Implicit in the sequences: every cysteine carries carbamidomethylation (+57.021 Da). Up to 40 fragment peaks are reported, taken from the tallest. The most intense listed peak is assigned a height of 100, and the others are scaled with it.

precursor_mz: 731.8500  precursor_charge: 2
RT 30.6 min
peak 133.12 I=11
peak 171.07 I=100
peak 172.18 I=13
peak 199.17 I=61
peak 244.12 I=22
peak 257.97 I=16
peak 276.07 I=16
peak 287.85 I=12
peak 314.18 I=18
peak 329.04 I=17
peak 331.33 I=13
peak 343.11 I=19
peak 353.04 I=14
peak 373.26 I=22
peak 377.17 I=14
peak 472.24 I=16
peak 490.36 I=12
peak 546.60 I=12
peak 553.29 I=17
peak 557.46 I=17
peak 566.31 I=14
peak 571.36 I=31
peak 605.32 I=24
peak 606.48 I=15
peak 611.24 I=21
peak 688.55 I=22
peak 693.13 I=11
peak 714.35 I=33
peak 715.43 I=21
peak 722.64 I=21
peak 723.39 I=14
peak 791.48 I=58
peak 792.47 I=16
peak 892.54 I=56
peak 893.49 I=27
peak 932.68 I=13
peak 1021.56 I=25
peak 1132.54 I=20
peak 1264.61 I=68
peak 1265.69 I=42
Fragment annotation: 171.07 is a2, 199.17 is b2, 276.07 is y2, 314.18 is b3, 377.17 is y3, 490.36 is y4, 553.29 is b5-18, 566.31 is y10-18^2, 571.36 is b5, 605.32 is y5, 791.48 is y7, 792.47 is y7+i, 892.54 is y8, 893.49 is y8+i, 1021.56 is y9, 1132.54 is y10-17, 1264.61 is y11, 1265.69 is y11+i
ID: VVDQETGEDLTEK (near certain)
Theoretical neutral mass: 1461.6835 Da
Mass error: +1.3 ppm
Explained intensity: 62%
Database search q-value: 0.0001
Source protein: Polyribonucleotide nucleotidyltransferase (pnp, A9W8P8)
Taxon: Methylorubrum extorquens
Observed mass: 1461.685 Da

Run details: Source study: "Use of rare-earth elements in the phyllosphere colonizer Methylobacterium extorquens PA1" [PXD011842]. Material from Methylorubrum extorquens PA1 was analysed. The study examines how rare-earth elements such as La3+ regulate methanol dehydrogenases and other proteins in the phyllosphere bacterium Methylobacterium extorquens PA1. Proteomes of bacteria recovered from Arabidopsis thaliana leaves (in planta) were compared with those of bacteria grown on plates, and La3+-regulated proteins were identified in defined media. Experimental condition: strain: PA1; material: bacterial cells; setting: in planta (Arabidopsis thaliana phyllosphere). Enzyme: trypsin. The instrument in this experiment was Orbitrap Fusion; ions were fragmented by HCD. Fragment m/z values are accurate only to about 0.5.